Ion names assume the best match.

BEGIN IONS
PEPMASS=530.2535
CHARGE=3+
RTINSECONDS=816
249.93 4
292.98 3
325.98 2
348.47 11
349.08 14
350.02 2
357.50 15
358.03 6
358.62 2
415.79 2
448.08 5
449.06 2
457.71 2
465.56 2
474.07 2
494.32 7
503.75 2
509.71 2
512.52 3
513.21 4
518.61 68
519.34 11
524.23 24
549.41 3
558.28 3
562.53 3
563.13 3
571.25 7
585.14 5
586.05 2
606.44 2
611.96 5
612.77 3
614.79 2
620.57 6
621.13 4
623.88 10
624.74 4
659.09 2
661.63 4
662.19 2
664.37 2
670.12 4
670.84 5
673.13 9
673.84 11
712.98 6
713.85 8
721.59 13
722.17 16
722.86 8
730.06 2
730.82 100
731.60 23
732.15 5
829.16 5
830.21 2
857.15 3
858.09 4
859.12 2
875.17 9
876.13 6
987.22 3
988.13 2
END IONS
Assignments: 249.93 (y2) | 349.08 (y3) | 448.08 (y4) | 357.50 (y6 2+) | 829.16 (y7) | 465.56 (y8 2+) | 558.28 (y10 2+) | 623.88 (y11 2+) | 673.13 (y12 2+) | 730.82 (y13 2+) | 474.07 (b4) | 875.17 (b8) | 571.25 (b10 2+) | 721.59 (b13 2+ or y13-H2O 2+) | 524.23 (prec-H2O 3+) | 350.02 (y3 13C) | 449.06 (y4 13C) | 830.21 (y7 13C) | 876.13 (b8 13C)
Proposed peptides:
* KDVMQGTDEHVVCK (0.99)
Chemical formula: C65H109N19O23S2
Theoretical neutral mass: 1587.7385 Da
Explained intensity: 46%
From protein: Immunoglobulin heavy constant mu (IGHM, P01871)
Organism: Homo sapiens
Measured neutral mass: 1587.739 Da
Termini: one end was not made by the enzyme

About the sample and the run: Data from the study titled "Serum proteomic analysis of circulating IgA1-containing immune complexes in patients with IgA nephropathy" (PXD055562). The biological material was derived from Homo sapiens. Digest: trypsin. Which instrument? LTQ Orbitrap Velos. Fragment m/z values are accurate only to about 0.5.